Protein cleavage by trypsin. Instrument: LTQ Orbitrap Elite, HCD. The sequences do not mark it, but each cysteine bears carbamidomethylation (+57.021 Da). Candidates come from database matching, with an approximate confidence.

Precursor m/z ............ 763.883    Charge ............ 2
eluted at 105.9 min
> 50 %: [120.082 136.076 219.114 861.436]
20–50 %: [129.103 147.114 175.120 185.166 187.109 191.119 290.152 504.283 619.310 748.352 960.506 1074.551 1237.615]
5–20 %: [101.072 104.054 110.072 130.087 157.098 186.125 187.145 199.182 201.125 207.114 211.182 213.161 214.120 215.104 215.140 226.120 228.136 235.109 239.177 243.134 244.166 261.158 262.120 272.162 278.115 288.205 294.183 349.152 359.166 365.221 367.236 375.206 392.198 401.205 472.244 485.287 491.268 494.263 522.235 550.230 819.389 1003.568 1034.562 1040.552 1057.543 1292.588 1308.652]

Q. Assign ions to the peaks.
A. 120.082 [imm F] | 219.114 [b2+] | 861.436 [y7+] | 136.076 [imm Y] | 290.152 [b3+] | 1074.551 [y9+] | 191.119 [a2+] | 748.352 [y6+] | 175.120 [y1+] | 504.283 [y4+] | 960.506 [y8+] | 619.310 [y5+] | 1237.615 [y10+] | 185.166 [internal-VL-CO] | 288.205 [y2+] | 207.114 [internal-AY-CO] | 1308.652 [y11+] | 278.115 [internal-YN] | 186.125 [internal-NV-CO] | 349.152 [internal-AYN] | 235.109 [internal-AY] | 215.140 [internal-LE-CO] | 214.120 [internal-NV] | 213.161 [internal-VL] | 472.244 [y8-NH3++] | 550.230 [b5-NH3+] | 243.134 [internal-LE]

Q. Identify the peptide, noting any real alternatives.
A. FAAYNVLEDSELR
Est. probability: 99%

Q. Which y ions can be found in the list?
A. y1, y2, y4, y5, y6, y7, y8, y9, y10 and y11.